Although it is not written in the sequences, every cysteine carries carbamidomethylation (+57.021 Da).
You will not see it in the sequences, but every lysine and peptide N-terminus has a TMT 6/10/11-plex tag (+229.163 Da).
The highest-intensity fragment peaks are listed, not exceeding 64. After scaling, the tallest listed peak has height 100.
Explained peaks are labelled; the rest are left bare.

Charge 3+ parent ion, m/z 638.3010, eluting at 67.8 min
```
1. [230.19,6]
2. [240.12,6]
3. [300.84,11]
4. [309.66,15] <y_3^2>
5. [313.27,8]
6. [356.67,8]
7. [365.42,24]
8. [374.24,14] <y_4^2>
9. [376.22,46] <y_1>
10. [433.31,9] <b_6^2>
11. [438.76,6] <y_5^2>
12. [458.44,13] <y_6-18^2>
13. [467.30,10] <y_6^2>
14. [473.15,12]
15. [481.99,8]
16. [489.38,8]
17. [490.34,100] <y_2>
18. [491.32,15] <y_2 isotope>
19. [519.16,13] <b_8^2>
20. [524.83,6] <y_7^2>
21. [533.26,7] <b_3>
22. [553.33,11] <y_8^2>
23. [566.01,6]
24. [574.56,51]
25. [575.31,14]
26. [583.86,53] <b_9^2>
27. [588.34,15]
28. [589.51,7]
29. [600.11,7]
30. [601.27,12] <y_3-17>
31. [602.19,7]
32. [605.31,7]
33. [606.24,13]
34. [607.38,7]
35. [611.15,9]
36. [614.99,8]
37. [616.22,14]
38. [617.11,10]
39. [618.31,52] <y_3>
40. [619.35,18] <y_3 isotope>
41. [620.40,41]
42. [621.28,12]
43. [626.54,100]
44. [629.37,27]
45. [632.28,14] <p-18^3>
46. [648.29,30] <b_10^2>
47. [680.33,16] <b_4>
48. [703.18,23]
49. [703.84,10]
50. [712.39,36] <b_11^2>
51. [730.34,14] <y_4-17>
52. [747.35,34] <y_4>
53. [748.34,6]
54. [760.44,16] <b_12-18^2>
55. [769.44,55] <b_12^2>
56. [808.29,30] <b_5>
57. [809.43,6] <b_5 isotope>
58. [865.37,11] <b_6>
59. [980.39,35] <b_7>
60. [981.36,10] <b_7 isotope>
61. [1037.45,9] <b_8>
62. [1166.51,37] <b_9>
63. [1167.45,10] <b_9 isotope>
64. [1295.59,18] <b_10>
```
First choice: TSDM[+15.9949]QGDGEEQNK - high
PTMs: oxidation on M4 | Formula: C70[13C]8H127N19[15N]2O32S | Calculated monoisotopic mass: 1911.8886 Da | Mass error: -3.9 ppm | Explained intensity: 62% | Cleavages seen: 10 of 12 | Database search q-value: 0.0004 | Species: Rattus norvegicus | Cleavage: one end was not made by the enzyme | Order not shown by the fragments: T1-D3

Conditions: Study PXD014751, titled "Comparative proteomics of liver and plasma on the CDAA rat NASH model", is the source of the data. Species of origin: Rattus norvegicus. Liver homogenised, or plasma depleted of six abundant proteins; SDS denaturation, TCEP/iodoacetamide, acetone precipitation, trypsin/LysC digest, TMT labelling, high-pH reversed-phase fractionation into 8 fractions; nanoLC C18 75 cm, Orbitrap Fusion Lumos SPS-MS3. Sample conditions: strain: Han Wistar (RjHan:WI); time: 12 weeks on diet; diet: CDAA and CSAA animals mixed in one TMT plex. Digestion of the proteins employed trypsin. Fragmentation by CID; spectra measured on Orbitrap Fusion Lumos. Low-resolution MS/MS; allow 0.5 m/z on fragment masses.